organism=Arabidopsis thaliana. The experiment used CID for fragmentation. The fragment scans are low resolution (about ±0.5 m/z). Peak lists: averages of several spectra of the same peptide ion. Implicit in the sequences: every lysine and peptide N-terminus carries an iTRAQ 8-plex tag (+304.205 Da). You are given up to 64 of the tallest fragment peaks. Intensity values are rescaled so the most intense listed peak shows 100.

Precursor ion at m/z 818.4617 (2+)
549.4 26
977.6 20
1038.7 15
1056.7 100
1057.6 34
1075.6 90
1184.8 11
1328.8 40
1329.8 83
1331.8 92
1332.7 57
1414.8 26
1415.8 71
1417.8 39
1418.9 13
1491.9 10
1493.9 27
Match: VGTPPANDEK [60%]
Annotated peaks:
977.6,y6
1056.7,b8
1038.7,b8-18
1057.6,b8 13C